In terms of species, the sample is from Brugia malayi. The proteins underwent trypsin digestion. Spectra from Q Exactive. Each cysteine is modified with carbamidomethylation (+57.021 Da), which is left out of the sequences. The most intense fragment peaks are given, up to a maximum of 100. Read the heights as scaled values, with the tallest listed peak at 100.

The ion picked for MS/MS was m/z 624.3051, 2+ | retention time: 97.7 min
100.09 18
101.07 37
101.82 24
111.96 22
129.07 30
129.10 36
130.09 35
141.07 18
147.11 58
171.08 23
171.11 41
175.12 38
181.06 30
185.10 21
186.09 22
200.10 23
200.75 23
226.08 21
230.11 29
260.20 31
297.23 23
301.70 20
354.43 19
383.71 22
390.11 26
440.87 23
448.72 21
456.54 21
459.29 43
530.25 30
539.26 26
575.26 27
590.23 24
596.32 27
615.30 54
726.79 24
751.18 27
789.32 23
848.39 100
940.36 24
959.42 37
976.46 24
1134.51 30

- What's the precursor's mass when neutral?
  1246.596 Da, found by subtracting 1.00728 from the m/z and multiplying the difference by 2.

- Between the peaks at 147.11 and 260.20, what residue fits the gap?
  The gap equals 113.09 and corresponds to leucine or isoleucine (L/I), which has a residue mass of 113.08.

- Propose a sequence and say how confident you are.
  LGTQNCDAQLK - high, 99%

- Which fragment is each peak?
  y1 +K: 147.11
y2 +L: 260.20
y4 +AQ: 459.29
y7 +NCD: 848.39
y8 +Q: 976.46
y9^2+ +T: 539.26
y10 +G: 1134.51
b2 +LG: 171.11
b7: 789.32
y1-H2O: 129.10
y1-NH3: 130.09
y8-NH3: 959.42
y9-H2O^2+: 530.25
precursor-H2O^2+: 615.30
int AQ: 200.10
int TQ: 230.11
int NCD: 390.11
immonium Q: 101.07

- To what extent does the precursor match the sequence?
  The mass error is -1.6 ppm, as the calculated m/z is 624.3061.

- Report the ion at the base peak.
  You are looking at y7 at m/z 848.39, which corresponds to the last 7 residues (NCDAQLK), charge 1+.

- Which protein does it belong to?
  Immunoglobulin I-set domain containing protein (Bm2092, A0A4E9FFJ6), residues 817 to 827 (shared; other genes: 1).

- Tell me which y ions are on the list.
  y1, y2, y4, y7, y8, y9 and y10.